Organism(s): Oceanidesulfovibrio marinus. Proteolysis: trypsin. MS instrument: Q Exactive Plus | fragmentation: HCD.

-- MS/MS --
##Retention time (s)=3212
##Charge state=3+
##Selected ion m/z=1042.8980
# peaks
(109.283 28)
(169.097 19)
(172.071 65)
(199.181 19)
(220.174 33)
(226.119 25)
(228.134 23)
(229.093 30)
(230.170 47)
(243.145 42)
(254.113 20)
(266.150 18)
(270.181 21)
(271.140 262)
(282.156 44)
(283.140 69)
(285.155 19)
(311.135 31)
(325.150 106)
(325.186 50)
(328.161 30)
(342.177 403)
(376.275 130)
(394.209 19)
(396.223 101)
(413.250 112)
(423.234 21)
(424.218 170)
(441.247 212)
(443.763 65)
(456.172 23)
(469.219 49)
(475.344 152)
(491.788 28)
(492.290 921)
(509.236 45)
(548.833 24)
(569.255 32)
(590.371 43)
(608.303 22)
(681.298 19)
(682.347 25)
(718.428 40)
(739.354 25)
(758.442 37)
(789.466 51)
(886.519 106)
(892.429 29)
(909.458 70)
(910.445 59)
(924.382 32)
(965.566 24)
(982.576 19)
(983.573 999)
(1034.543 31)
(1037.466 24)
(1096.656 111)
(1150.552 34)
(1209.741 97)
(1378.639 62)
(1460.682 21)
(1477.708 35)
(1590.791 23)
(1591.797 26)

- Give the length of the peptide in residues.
  28 residues long.

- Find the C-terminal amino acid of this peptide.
  K, lysine.

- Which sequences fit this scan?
  NGVAVPANWPDNELIGNGVIIPPAQDVK(tmt)
Confidence: 99%
Next best: none

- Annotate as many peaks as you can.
  y7 (983.573), y7++ (492.290), b4 (342.177), b3 (271.140), b5 (441.247), b5-NH3 (424.218), y2 (475.344), y1 (376.275), a5 (413.250), y8 (1096.656), b4-NH3 (325.150), y6 (886.519), y9 (1209.741), b9 (909.458), PAN internal (283.140), y6++ (443.763), b2 (172.071), y5 (789.466), PANW internal (469.219), whole tag (230.170), PPAQD internal (509.236), y3 (590.371), a3 (243.145), y4 (718.428), b14 (1477.708), PDNEL internal (569.255), GNG internal (229.093), GNGV internal (328.161), b9-NH3 (892.429), b15 M+1 (1591.797), y8++ (548.833), y7-H2O (965.566), GVA internal (228.134), PDNE internal (456.172), b15 (1590.791), PPAQDV internal (608.303), VAV internal (270.181), b5-H2O (423.234), b14-NH3 (1460.682), b3-NH3 (254.113), PANWPD internal (681.298), PA internal (169.097), PPAQ internal (394.209), IGN internal (285.155), PPA internal (266.150)

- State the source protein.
  Peroxiredoxin (DQK91_00535, A0A6P1ZPG7), residues 166 to 193.

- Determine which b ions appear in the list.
  b2, b3, b4, b5, b9, b14 and b15.

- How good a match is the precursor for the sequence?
  Error in ppm: +0.3 (calculated m/z 1042.8977).

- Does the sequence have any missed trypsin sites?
  None were missed.